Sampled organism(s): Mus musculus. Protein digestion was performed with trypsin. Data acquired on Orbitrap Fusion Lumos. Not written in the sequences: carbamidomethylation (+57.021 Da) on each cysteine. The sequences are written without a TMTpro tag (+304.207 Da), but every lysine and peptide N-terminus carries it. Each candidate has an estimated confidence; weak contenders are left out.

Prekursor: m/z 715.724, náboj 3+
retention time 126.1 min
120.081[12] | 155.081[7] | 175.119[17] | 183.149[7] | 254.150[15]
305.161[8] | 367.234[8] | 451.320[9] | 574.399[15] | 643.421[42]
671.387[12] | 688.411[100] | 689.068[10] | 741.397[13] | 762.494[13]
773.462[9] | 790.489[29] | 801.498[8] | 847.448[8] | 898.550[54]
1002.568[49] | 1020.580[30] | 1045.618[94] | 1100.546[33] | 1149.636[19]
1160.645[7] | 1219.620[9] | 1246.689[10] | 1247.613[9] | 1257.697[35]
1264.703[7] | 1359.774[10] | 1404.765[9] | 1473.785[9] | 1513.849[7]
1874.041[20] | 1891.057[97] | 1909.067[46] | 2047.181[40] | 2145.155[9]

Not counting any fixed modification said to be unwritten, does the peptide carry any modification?
Yes. Modification list: phosphorylation on S3.

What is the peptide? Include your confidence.
1. IRS(ph)FPDFPIPGVLFR 99%

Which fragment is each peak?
[(175.119, "y1"), (688.411, "y6"), (801.498, "y7"), (898.550, "y8"), (1045.618, "y9"), (1160.645, "y10"), (1257.697, "y11"), (1404.765, "y12"), (574.399, "b2"), (741.397, "b3"), (1100.546, "b6"), (1247.613, "b7"), (305.161, "y2-NH3"), (671.387, "y6-NH3"), (1473.785, "y13-H3PO4"), (643.421, "b3-H3PO4"), (790.489, "b4-H3PO4"), (1002.568, "b6-H3PO4"), (1149.636, "b7-H3PO4"), (1246.689, "b8-H3PO4"), (1359.774, "b9-H3PO4"), (1513.849, "b11-H3PO4"), (1219.620, "a7"), (2145.155, "precursor"), (155.081, "int PG"), (254.150, "int PGV"), (367.234, "int IPGV"), (120.081, "imm. F")]